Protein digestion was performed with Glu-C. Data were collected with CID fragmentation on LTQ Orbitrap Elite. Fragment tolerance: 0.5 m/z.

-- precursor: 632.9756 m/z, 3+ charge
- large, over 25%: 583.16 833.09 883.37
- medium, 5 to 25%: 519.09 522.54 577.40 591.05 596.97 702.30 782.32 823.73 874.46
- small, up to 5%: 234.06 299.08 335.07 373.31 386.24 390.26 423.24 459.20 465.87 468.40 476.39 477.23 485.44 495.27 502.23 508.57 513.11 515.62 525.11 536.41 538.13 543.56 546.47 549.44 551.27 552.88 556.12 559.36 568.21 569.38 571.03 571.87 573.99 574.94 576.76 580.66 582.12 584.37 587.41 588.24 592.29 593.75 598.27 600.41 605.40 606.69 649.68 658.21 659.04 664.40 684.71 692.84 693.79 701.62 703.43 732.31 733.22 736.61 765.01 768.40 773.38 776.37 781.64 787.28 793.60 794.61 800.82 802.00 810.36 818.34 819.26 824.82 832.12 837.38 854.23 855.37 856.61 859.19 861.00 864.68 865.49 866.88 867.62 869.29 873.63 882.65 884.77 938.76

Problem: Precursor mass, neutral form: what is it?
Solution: Taking the proton mass 1.00728 off the m/z and then multiplying by 3 gives 1895.905 Da.

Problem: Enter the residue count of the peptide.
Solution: Residue count: 17.

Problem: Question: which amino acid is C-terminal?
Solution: Asparagine, N.

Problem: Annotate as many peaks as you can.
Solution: 234.06 (y2 +TN) | 582.12 (y5 +SC(cam)T) | 854.23 (y8 +SNA) | 465.87 (b8++) | 522.54 (b9++ +I) | 702.30 (b13++) | 782.32 (b14++ +C(cam)) | 883.37 (b16++ +TT) | 583.16 (b16-H2O+++) | 823.73 (b15-H2O++ or b15-NH3++) | 855.37 (y8 13C)

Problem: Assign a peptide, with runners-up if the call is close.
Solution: KFNPSEKVISNASC(cam)TTN - 0.99